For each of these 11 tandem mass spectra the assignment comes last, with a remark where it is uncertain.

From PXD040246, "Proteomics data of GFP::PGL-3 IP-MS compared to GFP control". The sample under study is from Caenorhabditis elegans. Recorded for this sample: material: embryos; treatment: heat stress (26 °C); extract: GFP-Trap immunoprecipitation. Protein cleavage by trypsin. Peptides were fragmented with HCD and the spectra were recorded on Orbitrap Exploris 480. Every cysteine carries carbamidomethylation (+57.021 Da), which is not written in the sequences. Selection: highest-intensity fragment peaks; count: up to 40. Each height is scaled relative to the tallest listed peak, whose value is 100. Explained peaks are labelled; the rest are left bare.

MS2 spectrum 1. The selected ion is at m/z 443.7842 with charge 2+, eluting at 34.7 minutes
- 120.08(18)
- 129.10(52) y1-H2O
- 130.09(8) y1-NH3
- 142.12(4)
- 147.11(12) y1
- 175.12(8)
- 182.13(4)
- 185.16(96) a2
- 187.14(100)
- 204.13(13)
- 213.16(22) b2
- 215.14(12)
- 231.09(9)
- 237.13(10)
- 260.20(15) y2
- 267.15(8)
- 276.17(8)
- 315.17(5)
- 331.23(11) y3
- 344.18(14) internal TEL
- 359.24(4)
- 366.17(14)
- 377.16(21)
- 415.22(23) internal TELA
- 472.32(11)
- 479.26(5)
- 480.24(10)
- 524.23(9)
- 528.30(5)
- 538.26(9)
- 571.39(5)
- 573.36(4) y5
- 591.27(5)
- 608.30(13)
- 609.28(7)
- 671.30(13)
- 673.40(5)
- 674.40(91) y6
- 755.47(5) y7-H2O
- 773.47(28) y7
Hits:
1. IVTELALK | 95%

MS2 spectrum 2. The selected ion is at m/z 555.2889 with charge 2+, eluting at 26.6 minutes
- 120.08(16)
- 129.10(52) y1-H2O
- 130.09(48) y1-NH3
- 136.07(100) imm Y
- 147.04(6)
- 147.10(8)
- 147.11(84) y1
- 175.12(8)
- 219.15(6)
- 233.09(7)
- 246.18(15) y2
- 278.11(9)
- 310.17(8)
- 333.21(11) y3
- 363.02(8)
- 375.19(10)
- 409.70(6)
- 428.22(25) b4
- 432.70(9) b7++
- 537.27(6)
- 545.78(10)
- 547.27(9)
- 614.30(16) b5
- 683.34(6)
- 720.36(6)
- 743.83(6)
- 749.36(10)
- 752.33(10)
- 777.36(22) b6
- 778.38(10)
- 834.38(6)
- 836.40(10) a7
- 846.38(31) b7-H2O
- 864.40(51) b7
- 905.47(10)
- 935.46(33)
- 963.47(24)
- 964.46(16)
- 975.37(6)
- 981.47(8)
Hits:
1. GRVDWYSVK | 90%

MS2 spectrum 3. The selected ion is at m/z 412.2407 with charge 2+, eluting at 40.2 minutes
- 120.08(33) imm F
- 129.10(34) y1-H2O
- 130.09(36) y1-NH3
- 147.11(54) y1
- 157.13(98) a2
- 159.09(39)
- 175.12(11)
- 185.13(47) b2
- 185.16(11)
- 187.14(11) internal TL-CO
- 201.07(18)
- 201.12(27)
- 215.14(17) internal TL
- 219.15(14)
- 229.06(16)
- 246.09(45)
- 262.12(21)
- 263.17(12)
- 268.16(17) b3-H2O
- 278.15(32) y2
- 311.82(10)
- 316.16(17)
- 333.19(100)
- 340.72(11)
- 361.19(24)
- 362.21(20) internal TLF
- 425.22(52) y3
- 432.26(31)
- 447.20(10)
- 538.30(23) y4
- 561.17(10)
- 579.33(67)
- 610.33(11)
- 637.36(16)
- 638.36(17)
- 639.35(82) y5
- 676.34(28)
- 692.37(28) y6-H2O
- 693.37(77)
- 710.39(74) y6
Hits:
1. LATLFMK | 95%

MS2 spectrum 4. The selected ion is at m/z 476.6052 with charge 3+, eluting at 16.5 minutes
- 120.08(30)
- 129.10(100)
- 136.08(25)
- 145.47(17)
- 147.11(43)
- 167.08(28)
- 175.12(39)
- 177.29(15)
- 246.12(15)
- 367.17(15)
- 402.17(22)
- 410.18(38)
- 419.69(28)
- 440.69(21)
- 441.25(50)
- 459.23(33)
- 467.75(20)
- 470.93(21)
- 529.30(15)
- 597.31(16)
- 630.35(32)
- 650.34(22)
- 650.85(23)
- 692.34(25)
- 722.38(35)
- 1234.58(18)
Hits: not identified

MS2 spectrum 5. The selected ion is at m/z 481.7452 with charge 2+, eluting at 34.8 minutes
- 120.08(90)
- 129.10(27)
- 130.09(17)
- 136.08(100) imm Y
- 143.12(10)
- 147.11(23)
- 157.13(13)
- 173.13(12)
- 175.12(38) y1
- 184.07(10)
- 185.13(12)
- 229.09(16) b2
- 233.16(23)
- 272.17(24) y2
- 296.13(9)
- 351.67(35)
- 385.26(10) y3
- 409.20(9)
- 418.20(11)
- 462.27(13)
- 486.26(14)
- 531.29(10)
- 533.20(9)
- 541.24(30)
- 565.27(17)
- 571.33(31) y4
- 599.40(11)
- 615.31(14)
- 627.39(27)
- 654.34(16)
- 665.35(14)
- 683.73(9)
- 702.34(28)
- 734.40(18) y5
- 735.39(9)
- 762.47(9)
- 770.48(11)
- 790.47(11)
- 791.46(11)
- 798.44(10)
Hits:
1. NNYWIPR | 85%

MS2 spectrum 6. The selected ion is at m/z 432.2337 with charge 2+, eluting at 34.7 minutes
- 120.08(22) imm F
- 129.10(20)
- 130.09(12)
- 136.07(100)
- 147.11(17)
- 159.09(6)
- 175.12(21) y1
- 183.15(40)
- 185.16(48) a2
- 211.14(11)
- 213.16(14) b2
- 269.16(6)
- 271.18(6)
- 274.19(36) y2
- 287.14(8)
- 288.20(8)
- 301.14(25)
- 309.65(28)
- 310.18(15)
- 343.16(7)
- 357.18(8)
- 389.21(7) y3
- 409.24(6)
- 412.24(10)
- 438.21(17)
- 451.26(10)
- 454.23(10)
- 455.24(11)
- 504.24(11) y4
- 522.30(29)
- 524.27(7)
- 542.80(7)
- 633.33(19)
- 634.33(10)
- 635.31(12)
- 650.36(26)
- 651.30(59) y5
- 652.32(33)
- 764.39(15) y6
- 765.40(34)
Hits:
1. VLFDDVR | 98%

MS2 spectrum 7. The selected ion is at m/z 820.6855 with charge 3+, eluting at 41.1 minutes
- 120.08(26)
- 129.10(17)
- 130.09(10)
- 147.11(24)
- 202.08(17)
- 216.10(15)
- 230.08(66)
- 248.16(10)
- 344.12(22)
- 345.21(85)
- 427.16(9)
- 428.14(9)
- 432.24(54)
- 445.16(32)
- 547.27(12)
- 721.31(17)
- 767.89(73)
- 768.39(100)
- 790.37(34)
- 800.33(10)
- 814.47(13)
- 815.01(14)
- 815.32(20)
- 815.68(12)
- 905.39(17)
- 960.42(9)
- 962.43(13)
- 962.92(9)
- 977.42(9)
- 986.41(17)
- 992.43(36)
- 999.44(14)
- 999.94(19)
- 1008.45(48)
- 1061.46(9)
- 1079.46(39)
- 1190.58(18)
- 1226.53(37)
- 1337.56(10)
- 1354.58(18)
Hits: no peptide assigned

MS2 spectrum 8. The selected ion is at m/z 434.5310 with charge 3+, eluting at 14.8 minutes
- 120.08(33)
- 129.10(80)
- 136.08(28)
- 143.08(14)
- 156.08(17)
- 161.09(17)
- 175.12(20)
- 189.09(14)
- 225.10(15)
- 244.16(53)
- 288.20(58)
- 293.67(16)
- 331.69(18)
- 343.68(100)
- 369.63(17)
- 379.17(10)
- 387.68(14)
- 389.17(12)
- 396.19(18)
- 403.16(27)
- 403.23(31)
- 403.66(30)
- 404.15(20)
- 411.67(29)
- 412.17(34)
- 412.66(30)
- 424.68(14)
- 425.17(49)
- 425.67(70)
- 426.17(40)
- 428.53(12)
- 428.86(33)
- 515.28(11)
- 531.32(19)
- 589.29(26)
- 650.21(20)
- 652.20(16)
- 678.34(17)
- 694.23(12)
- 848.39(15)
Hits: unassigned

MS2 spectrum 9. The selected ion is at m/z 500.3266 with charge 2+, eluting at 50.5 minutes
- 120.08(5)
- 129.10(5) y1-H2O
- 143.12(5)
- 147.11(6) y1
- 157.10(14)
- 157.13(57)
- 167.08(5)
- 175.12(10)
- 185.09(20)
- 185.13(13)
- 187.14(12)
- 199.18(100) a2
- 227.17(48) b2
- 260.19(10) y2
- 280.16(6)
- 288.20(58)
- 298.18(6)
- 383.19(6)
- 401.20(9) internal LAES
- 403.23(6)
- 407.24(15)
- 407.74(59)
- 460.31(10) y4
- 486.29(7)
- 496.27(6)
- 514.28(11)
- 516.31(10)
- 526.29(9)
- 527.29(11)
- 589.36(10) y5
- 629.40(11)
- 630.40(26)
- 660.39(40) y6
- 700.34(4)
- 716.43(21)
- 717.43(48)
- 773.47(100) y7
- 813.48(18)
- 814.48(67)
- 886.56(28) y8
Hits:
1. ILLAESLLK | 99%

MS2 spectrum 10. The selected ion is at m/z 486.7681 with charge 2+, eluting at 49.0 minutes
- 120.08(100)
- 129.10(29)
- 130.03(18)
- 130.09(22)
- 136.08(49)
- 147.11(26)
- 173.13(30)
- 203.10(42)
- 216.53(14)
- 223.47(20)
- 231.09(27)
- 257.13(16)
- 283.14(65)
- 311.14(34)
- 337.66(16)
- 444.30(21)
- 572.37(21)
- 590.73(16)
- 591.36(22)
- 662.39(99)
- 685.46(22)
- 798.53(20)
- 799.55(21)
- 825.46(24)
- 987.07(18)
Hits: unidentified

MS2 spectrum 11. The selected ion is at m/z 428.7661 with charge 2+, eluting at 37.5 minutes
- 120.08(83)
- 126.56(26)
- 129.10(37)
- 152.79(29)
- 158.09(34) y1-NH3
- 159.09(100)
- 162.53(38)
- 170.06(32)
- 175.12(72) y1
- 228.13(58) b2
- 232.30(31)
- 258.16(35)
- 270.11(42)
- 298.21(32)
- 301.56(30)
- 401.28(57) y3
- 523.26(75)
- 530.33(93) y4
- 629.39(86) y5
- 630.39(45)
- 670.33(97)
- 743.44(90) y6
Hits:
1. LNVELIR | 90%